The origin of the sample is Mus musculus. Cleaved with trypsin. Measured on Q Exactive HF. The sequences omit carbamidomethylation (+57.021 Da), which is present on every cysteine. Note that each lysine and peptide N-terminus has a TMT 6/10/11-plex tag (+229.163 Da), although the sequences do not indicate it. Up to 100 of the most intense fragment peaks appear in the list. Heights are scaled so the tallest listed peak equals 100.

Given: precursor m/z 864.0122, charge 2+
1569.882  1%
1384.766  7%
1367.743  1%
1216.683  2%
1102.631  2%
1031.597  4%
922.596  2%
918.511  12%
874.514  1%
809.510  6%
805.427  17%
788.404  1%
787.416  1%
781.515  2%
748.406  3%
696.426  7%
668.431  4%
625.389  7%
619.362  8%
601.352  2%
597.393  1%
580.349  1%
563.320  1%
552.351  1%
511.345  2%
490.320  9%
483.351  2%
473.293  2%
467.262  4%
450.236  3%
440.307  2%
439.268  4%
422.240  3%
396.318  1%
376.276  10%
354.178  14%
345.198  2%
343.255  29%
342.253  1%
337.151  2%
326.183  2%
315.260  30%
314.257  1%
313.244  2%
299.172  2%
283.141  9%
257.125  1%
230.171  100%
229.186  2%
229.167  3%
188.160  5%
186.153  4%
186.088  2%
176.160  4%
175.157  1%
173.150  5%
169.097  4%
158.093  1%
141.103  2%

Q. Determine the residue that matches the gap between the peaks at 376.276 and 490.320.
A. The distance between the peaks is 114.044, which fits the residue mass of asparagine (N), 114.043.

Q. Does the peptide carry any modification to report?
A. No, there is none to report.

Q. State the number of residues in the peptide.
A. It contains 12 residues.

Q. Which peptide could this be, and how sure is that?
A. LPANALLGEENK, probability 0.99

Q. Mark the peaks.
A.
ion	m/z
int PA-CO	141.103
int AN-CO	158.093
int PA	169.097
int AN	186.088
tag ion	230.171
int ANA	257.125
int PAN	283.141
int NAL	299.172
a1	315.260
b1	343.255
int PANA	354.178
y1	376.276
b2	440.307
int PANAL	467.262
y2-NH3	473.293
a3	483.351
y2	490.320
b3	511.345
int PANALL	580.349
a4	597.393
y3-H2O	601.352
y3	619.362
b4	625.389
a5	668.431
b5	696.426
y4	748.406
a6	781.515
y5-H2O	787.416
y5-NH3	788.404
y5	805.427
b6	809.510
y6	918.511
b7	922.596
y7	1031.597
y8	1102.631
y9	1216.683
y11-NH3	1367.743
y11	1384.766

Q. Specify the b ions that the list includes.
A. b1, b2, b3, b4, b5, b6 and b7.

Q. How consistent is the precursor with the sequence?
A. The calculated m/z equals 864.0088; accordingly, the error equals +3.9 ppm.